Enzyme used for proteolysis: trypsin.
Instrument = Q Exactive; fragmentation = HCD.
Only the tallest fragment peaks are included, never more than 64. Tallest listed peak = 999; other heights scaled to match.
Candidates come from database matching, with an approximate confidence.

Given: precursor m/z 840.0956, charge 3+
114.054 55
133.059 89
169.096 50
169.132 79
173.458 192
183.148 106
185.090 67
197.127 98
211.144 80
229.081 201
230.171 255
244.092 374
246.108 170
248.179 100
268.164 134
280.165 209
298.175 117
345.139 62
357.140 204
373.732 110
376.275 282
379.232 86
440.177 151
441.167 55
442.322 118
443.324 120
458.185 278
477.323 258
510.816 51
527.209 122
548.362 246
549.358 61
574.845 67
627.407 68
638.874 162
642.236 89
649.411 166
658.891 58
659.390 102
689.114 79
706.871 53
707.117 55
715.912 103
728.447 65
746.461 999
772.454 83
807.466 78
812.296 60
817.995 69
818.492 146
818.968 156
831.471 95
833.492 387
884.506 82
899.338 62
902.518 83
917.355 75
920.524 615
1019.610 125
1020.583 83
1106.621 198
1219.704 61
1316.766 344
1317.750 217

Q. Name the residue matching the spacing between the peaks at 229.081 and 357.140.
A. The spacing of 128.059 matches glutamine (Q), whose residue mass is 128.059.

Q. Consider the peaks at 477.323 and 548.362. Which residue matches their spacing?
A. A difference of 71.039 is observed; it matches alanine (A), residue mass 71.037.

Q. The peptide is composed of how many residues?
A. 23 residues in total.

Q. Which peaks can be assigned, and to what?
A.
ion	m/z
y1	376.275
y2	477.323
y3	548.362
y4	649.411
y5	746.461
y5²⁺	373.732
y6	833.492
y7	920.524
y8	1019.610
y9	1106.621
y10	1219.704
y11	1316.766
y11²⁺	658.891
b1	114.054
b2	229.081
b3	357.140
b4	458.185
y5-H2O	728.447
y7-H2O	902.518
b4-H2O	440.177
b4-NH3	441.167
b5-H2O	527.209
b6-H2O	642.236
b9-H2O	917.355
internal-AP	169.096
internal-PV-CO	169.132
internal-PL-CO	183.148
internal-SP	185.090
internal-PV	197.127
internal-PL	211.144
internal-DQ	244.092
internal-PVA	268.164
internal-PLS-H2O	280.165
internal-PLS	298.175
internal-DQT	345.139
whole tag	230.171

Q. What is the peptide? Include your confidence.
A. [Acetyl]-ADQTSDSTSPVAPLSVSSPTATK[TMT6plex], 99%

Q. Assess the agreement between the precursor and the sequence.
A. The mass error is 0.0 ppm, as the calculated m/z is 840.0956.

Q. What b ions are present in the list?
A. b1, b2, b3 and b4.